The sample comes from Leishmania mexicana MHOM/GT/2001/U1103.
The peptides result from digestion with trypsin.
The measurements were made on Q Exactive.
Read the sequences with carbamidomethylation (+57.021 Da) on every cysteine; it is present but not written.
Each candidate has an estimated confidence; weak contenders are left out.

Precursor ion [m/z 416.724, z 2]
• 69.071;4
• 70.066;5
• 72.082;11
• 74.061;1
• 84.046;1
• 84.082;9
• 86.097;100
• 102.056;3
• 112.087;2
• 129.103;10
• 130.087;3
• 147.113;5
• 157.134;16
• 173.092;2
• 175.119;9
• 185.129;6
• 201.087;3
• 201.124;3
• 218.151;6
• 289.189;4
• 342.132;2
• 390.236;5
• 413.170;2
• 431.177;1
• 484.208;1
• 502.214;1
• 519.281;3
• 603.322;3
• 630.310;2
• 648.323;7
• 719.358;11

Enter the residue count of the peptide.
Residue count: 8.

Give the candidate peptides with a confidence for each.
IAEETAAK (0.99)

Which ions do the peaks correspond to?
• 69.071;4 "?"
• 70.066;5 "?"
• 72.082;11 "?"
• 74.061;1 "imm T"
• 84.046;1 "imm E-18"
• 84.082;9 "imm K-17"
• 86.097;100 "imm L/I"
• 102.056;3 "imm E"
• 112.087;2 "?"
• 129.103;10 "y1-18"
• 130.087;3 "y1-17"
• 147.113;5 "y1"
• 157.134;16 "a2"
• 173.092;2 "int(TA)"
• 175.119;9 "?"
• 185.129;6 "b2"
• 201.087;3 "int(AE)"
• 201.124;3 "y2-17"
• 218.151;6 "y2"
• 289.189;4 "y3"
• 342.132;2 "?"
• 390.236;5 "y4"
• 413.170;2 "?"
• 431.177;1 "int(AEET)"
• 484.208;1 "?"
• 502.214;1 "?"
• 519.281;3 "y5"
• 603.322;3 "?"
• 630.310;2 "y6-18"
• 648.323;7 "y6"
• 719.358;11 "y7"

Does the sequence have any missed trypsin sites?
Zero.